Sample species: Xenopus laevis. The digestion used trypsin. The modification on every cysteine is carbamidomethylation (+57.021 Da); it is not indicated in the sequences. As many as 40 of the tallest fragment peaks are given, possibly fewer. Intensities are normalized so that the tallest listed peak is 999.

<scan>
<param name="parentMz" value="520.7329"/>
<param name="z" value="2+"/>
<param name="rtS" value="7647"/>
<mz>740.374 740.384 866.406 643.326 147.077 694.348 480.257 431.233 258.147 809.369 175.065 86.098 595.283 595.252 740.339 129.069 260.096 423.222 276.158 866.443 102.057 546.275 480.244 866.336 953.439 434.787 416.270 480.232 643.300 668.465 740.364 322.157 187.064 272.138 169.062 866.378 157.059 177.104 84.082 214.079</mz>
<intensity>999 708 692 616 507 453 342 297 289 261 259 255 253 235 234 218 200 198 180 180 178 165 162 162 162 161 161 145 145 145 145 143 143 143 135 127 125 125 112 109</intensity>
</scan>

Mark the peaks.
276.158: y2, 423.222: y3, 480.244: y4, 595.283: y5, 694.348: y6, 809.369: y7, 866.378: y8, 953.439: y9, 175.065: b2, 258.147: y2-H2O, 157.059: b2-H2O, 214.079: b3-H2O, 147.077: a2, 84.082: immonium K-NH3, 102.057: immonium E

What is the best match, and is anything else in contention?
1. SSGDVDGFEK (0.99)

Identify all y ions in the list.
y2, y3, y4, y5, y6, y7, y8 and y9.

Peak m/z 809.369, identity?
Peak m/z 809.369 -> y7: the last 7 residues (DVDGFEK), charge 1+.